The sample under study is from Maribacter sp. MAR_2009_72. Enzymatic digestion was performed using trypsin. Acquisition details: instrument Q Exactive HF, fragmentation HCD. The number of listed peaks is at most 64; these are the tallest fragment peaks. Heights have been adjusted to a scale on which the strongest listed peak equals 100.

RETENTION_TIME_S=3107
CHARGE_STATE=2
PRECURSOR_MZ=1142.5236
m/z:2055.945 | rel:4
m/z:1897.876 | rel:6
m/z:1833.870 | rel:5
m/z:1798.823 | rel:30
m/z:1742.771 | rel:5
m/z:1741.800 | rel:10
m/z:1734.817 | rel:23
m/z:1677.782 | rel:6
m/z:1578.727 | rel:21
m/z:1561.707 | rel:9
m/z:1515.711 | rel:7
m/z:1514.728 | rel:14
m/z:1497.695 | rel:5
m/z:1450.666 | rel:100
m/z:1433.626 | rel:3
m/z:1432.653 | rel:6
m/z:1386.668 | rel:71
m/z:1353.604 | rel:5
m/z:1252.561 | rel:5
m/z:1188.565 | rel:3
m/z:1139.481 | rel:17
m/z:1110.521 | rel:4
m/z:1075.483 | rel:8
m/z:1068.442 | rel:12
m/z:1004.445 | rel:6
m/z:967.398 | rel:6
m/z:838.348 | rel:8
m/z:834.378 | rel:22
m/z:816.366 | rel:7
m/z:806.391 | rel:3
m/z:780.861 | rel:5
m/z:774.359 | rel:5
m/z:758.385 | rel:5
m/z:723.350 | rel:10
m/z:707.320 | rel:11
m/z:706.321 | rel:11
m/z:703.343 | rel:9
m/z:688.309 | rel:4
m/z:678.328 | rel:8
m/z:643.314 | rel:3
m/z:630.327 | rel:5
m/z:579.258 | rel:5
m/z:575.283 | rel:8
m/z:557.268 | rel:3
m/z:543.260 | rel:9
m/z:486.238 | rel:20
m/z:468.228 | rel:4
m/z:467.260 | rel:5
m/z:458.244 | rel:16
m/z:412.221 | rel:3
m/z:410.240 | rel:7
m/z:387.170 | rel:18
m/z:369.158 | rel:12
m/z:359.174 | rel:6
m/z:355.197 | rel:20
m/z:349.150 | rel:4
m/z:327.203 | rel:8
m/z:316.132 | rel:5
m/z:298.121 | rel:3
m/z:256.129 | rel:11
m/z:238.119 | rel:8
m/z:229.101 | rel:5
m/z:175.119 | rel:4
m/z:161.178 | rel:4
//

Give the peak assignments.
y1 = 175.119, y4 = 579.258, y6 = 707.320, y7 = 838.348, y8 = 967.398, y9 = 1068.442, y10 = 1139.481, y11 = 1252.561, y12 = 1353.604, y13 = 1450.666, y14 = 1578.727, y15 = 1741.800, y16 = 1798.823, y17 = 1897.876, y19 = 2055.945, b2 = 229.101, b3 = 316.132, b4 = 387.170, b5 = 486.238, b6 = 543.260, b7 = 706.321, b8 = 834.378, y6-CH4SO = 643.314, y7-CH4SO = 774.359, y9-CH4SO = 1004.445, y10-CH4SO = 1075.483, y11-CH4SO = 1188.565, y13-CH4SO = 1386.668, y13-H2O = 1432.653, y13-NH3 = 1433.626, y14-CH4SO = 1514.728, y14-NH3 = 1561.707, y14-H2O²⁺ = 780.861, y15-CH4SO = 1677.782, y16-CH4SO = 1734.817, y17-CH4SO = 1833.870, b3-H2O = 298.121, b4-H2O = 369.158, b5-H2O = 468.228, b7-H2O = 688.309, b8-H2O = 816.366, a4 = 359.174, a5 = 458.244, a7 = 678.328, a8 = 806.391, precursor-CH4SO²⁺ = 1110.521, internal PSA-H2O = 238.119, internal PSA = 256.129, internal GYQ = 349.150, internal PSAV = 355.197, internal PSAVG = 412.221, internal PSAVGY = 575.283

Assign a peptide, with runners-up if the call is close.
MPSAVGYQPTLATEMGAM[+15.9949]QER (prob. 99%)

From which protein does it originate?
ATP synthase subunit beta (atpD, A0A1H4KC18, Maribacter dokdonensis), residues 300 to 320 (other genes whose proteins hold it: 1).